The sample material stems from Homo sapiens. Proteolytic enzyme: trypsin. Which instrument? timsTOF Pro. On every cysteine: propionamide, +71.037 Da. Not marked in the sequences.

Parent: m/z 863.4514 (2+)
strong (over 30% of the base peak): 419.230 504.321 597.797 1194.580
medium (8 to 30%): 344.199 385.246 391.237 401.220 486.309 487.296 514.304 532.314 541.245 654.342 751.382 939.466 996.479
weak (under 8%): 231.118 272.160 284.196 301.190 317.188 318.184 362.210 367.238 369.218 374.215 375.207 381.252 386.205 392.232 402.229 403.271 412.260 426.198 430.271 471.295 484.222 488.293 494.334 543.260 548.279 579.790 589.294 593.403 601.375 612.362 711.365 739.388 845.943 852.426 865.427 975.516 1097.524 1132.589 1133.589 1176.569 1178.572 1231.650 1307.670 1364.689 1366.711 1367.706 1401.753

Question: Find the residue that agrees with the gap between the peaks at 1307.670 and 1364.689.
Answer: Here the gap is 57.019, a match for glycine (G) with its residue mass of 57.021.

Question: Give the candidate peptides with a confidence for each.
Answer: FTLGLPTGSTPLGCYK
Match probability: 99%
Lower-ranked matches: -

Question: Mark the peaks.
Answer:
  272.160 TLG internal
  284.196 LGL internal
  344.199 b3-H2O
  362.210 b3
  381.252 LGLP internal
  385.246 TLGL internal
  391.237 a4
  401.220 b4-H2O
  419.230 b4
  484.222 y3
  504.321 a5
  514.304 b5-H2O
  532.314 b5
  541.245 y4
  597.797 y11(2+)
  654.342 y12(2+)
  739.388 y14(2+)
  751.382 y6
  852.426 y7
  939.466 y8
  975.516 b10
  996.479 y9
  1097.524 y10
  1176.569 y11-H2O
  1194.580 y11
  1307.670 y12
  1364.689 y13

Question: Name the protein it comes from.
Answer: Glucosamine-6-phosphate deaminase 1 (GNPDA1, P46926), residues 35 to 50 (not unique: other genes encoding it, 1).

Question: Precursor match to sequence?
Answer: Error +4.3 ppm vs. calculated m/z 863.4476.

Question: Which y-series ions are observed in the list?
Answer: y3, y4, y6, y7, y8, y9, y10, y11, y12, y13 and y14.

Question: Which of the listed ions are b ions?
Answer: b3, b4, b5 and b10.